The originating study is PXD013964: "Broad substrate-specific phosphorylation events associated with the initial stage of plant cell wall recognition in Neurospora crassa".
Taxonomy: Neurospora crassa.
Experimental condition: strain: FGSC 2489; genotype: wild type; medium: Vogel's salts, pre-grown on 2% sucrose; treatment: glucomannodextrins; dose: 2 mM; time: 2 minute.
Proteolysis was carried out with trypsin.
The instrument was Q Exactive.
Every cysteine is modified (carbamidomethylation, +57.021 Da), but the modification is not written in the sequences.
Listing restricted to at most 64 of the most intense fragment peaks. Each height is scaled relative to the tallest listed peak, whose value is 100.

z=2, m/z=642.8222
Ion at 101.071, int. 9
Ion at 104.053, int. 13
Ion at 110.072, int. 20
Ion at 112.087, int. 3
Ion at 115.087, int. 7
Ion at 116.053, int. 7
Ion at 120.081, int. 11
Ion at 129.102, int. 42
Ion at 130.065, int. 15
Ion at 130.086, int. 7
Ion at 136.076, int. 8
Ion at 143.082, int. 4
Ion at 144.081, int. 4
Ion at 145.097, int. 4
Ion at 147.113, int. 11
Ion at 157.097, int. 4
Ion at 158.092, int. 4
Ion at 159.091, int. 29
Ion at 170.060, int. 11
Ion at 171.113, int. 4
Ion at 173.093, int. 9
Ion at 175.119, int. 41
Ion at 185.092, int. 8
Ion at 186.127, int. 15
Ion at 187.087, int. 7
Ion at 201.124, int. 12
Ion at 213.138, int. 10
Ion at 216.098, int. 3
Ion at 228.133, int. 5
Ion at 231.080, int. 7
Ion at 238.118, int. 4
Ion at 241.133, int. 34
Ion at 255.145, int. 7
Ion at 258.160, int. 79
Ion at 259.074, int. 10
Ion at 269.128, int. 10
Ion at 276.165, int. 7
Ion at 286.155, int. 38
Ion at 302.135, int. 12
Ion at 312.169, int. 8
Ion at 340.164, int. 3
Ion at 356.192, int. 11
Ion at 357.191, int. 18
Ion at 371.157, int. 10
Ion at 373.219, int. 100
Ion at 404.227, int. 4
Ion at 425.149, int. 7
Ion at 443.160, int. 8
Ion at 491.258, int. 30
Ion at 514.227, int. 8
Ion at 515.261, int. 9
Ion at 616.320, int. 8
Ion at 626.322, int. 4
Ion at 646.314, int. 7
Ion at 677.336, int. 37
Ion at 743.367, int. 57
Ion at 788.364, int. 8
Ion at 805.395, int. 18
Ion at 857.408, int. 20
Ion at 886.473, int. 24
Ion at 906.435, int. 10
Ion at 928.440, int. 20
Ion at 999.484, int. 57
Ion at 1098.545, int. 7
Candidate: WVAANPSADPTR (0.99)
Modified residues: none | Formula: C56H85N17O18 | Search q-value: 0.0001 | Protein: Threonine dehydratase (NCU02450, V5IKK2) | Neutral mass: 1283.630 Da | Order not shown by the fragments: S7-D9
Annotated peaks: {"y1": 175.119, "y2": 276.165, "y3": 373.219, "y6": 646.314, "y7": 743.367, "y8": 857.408, "y9": 928.440, "y10": 999.484, "y11": 1098.545, "b2": 286.155, "b3": 357.191, "y1-NH3": 158.092, "y3-NH3": 356.192, "a2": 258.160, "internal AA-CO": 115.087, "internal AA": 143.082, "internal PS-CO": 157.097, "internal VA": 171.113, "internal PS": 185.092, "internal PSAD": 371.157, "imm(R-NH3)": 112.087, "imm(W)": 159.091}